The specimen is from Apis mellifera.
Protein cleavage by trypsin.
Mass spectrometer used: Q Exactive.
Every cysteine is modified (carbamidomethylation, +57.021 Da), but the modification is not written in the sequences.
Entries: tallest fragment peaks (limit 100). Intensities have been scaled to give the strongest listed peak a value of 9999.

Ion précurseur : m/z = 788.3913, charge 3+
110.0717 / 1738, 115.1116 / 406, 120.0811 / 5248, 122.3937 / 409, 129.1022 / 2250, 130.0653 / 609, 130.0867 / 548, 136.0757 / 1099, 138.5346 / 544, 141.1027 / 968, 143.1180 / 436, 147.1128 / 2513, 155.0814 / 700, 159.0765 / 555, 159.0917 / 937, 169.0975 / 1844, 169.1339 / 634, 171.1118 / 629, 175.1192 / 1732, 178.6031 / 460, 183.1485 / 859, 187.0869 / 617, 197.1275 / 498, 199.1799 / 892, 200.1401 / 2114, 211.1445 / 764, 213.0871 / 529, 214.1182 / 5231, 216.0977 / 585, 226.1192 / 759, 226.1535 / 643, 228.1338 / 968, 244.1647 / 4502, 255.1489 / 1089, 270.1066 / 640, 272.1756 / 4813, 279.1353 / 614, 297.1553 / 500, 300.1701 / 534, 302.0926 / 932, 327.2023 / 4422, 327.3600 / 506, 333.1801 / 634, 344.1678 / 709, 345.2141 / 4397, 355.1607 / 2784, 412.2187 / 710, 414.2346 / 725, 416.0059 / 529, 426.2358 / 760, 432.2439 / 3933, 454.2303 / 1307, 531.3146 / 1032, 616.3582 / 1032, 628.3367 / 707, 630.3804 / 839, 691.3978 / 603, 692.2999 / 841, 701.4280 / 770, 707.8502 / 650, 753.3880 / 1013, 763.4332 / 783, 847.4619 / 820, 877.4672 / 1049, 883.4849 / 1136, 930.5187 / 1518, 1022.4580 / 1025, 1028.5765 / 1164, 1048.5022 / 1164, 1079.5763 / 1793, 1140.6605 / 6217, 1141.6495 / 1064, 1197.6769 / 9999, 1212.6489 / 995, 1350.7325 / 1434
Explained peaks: 120.0811 (immonium F); 129.1022 (y_1-H2O); 130.0867 (y_1-NH3); 147.1128 (y_1); 159.0917 (immonium W); 226.1192 (internal PAG); 226.1535 (y_2-H2O); 244.1647 (y_2); 270.1066 (internal GPD); 272.1756 (a_2); 300.1701 (b_2); 327.2023 (y_3-H2O); 345.2141 (y_3); 355.1607 (internal PAGE); 454.2303 (internal PAGEV); 616.3582 (y_6); 753.3880 (b_7); 763.4332 (y_7); 877.4672 (y_8); 1212.6489 (y_11)
Proposed sequence: WIPAGEVGPDETSFNFTGLTPK
Confidence: strong, 90%
Modified residues: none; Formula: C109H159N25O34; Calculated mass: 2362.1481 Da; Mass error: +1.7 ppm; Backbone bonds with an ion: 9 of 21; Protein's organism: Apis mellifera
Another precursor seems to contribute: VNLISPASTIAVGPLSNVVVSPTK/3 at m/z 788.46, with 214.1182 (b_2); 432.2439 (y_4); 531.3146 (y_5); 630.3804 (y_6); 883.4849 (b_9); 930.5187 (y_9); 1140.6605 (y_11); 1197.6769 (y_12)